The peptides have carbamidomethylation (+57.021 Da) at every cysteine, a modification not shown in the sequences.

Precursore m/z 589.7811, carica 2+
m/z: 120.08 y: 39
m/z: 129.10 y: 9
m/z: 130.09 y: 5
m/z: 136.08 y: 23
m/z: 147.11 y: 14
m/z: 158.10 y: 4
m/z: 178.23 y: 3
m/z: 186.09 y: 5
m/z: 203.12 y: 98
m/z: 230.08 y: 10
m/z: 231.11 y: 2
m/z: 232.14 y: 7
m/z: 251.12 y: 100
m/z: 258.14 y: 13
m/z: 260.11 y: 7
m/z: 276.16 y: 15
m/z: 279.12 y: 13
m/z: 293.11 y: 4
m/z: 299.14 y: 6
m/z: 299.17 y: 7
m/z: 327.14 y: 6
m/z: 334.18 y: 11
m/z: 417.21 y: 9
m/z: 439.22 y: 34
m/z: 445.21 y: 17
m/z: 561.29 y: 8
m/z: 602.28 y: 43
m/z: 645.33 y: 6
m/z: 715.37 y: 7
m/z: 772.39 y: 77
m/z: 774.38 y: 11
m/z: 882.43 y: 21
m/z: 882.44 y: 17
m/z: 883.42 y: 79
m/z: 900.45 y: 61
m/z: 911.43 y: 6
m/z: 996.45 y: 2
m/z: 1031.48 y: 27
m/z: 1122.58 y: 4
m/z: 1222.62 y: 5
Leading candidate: FMQGIYYEK [0.99]
Mods: none
Error: -0.1 ppm
Matched intensity: 75%
Cleavages seen: 8 of 8
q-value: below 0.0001
Precursor neutral mass: 1177.548 Da
Order not shown by the fragments: none
Annotation: 251.12 is a2; 883.42 is y7-NH3; 772.39 is y6; 900.45 is y7; 602.28 is y4; 120.08 is immonium F; 439.22 is y3; 1031.48 is y8; 136.08 is immonium Y; 882.43 is y7-H2O; 276.16 is y2; 147.11 is y1; 279.12 is b2; 258.14 is y2-H2O; 334.18 is internal-GIY; 129.10 is y1-H2O; 299.17 is internal-QGI; 260.11 is internal-MQ; 715.37 is y5; 327.14 is internal-YY; 299.14 is internal-YY-CO; 130.09 is y1-NH3; 186.09 is internal-QG; 293.11 is internal-YE

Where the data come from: Organisms in this study: Spodoptera frugiperda and Trichoplusia ni. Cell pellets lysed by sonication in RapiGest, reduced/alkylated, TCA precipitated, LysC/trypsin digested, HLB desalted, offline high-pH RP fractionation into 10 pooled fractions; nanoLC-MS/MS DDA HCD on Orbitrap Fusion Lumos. Recorded for this sample: strain: High Five; material: cells; extract: tryptic peptides, high pH reversed-phase prefractionated; method: MaxQuant Andromeda peak list, HCD FTMS. Peptides were generated by digestion with trypsin. Charge deconvolution was applied to those fragments whose charge was readable.